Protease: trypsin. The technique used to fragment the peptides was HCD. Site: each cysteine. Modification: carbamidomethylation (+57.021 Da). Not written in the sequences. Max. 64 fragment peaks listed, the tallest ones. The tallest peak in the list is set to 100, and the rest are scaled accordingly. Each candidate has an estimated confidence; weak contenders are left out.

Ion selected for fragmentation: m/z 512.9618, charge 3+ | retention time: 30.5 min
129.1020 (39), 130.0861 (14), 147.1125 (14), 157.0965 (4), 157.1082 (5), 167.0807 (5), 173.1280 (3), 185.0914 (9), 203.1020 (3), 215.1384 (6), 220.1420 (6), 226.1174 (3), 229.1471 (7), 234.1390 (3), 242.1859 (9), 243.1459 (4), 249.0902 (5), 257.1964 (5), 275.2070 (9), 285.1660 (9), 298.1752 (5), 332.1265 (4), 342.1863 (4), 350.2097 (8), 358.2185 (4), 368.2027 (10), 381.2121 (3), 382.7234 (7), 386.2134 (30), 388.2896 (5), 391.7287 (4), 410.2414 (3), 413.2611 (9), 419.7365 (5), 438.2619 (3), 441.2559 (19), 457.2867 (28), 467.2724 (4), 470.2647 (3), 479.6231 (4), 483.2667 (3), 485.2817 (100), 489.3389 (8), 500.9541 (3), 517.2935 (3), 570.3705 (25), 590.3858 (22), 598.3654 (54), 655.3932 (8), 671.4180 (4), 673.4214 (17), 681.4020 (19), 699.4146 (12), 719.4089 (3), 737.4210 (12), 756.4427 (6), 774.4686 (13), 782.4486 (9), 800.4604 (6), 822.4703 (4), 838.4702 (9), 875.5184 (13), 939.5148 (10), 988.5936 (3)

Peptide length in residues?
It has 13 residues.

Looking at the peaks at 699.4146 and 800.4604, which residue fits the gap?
Gap: 101.0458 | Match: threonine (T) | Residue mass: 101.0477

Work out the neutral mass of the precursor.
The calculation (m/z − 1.00728) × 3 returns 1535.864 Da.

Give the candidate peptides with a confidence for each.
RQTVITTM(+15.99)TTLKK
Reliability: almost certain, 99%

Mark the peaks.
485.2817: b4, 598.3654: b5, 129.1020: y1-H2O, 386.2134: b3, 457.2867: a4, 570.3705: a5, 590.3858: y5, 681.4020: b6-H2O, 673.4214: y6-CH4SO, 147.1125: y1, 130.0861: y1-NH3, 774.4686: y7-CH4SO, 875.5184: y8-CH4SO, 699.4146: b6, 737.4210: y6, 939.5148: y8, 368.2027: b3-H2O, 285.1660: b2, 838.4702: y7, 185.0914: int TT-H2O, 782.4486: b7-H2O, 242.1859: int LK, 275.2070: y2, 489.3389: y4, 350.2097: b6^2, 800.4604: b7, 215.1384: int IT, 249.0902: int TM(+15.99), 388.2896: y3, 257.1964: y2-H2O, 419.7365: y7^2, 391.7287: b7-H2O^2, 358.2185: a3, 243.1459: b4^2, 467.2724: b4-H2O, 671.4180: a6, 234.1390: b4-H2O^2, 203.1020: int TT, 438.2619: y8-CH4SO^2, 719.4089: y6-H2O, 470.2647: y8^2

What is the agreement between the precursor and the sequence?
The error is -4.5 ppm relative to the theoretical m/z of 512.9641.

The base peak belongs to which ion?
The ion at m/z 485.2817 is b4, corresponding to the first 4 residues (RQTV), charge 1+.

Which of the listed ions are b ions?
b2, b3, b4, b5, b6 and b7.

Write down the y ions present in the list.
y1, y2, y3, y4, y5, y6, y7 and y8.